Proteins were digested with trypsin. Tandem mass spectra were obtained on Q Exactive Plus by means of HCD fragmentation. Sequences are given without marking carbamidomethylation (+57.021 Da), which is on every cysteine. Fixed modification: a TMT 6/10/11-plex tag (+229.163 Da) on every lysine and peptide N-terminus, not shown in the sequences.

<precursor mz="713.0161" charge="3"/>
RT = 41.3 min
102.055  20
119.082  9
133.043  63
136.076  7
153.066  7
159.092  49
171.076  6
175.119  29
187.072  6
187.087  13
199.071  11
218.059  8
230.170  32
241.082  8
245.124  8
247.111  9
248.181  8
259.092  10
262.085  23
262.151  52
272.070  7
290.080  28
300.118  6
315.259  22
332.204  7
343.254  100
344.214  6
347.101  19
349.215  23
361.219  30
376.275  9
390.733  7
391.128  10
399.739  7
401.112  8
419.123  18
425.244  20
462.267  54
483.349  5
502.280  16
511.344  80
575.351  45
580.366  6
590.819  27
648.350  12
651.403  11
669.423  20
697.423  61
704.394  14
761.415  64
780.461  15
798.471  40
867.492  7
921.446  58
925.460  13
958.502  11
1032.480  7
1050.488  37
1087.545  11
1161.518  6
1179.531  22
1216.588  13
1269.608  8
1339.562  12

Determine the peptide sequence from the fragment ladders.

Taking the precursor at m/z 713.0161 with its charge of 3+, we get a neutral mass of 2136.026 Da.

Series: y; read from: C-terminus; start: water plus a proton (19.018):
y1 175.119: +156.101 = R
y2 262.151: +87.032 = S
y3 361.219: +99.068 = V
y4 462.267: +101.048 = T
y5 575.351: +113.084 = L/I
y6 704.394: +129.043 = E
y7 761.415: +57.021 = G
y8 921.446: +160.031 = C(+57.02)
y9 1050.488: +129.042 = E
y10 1179.531: +129.043 = E
y11 1339.562: +160.031 = C(+57.02)
From the last y ion to the intact peptide (MH+): 797.47 = a stretch of undetermined residues

b ladder, read from the N-terminal end, beginning with a proton (1.007):
b1 343.254: +342.247 = L/I with the terminal +229.16
b3 511.344: +168.090 = a gap that could be A + P
b4 697.423: +186.079 = W
b5 798.471: +101.048 = T
b6 958.502: +160.031 = C(+57.02)
b7 1087.545: +129.043 = E
b8 1216.588: +129.043 = E

Partial sequence: L[168.090 Da]WTCEECGELTVSR. L stands for leucine or isoleucine, which have the same mass.

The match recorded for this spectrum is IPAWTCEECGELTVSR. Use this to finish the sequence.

Gap 168.090 -> PA (168.090)
Peptide mass: 2136.018 Da (calculated).

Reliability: 0.99
Fragment matches:
- immonium E, 102.055
- immonium C(cam), 133.043
- immonium W, 159.092
- y1, 175.119
- internal-GE, 187.072
- internal-CG, 218.059
- whole tag, 230.170
- internal-EE-H2O, 241.082
- y2-NH3, 245.124
- internal-EE, 259.092
- internal-TC, 262.085
- y2, 262.151
- internal-CE-H2O, 272.070
- internal-CE, 290.080
- a1, 315.259
- b1, 343.254
- internal-ECG, 347.101
- y3, 361.219
- internal-TCE, 391.128
- internal-CEE-H2O, 401.112
- internal-CEE, 419.123
- y4, 462.267
- a3, 483.349
- b3, 511.344
- y5, 575.351
- a4, 669.423
- b4, 697.423
- y6, 704.394
- y7, 761.415
- b5-H2O, 780.461
- b5, 798.471
- y8, 921.446
- b6, 958.502
- y9-H2O, 1032.480
- y9, 1050.488
- b7, 1087.545
- y10-H2O, 1161.518
- y10, 1179.531
- b8, 1216.588
- y11, 1339.562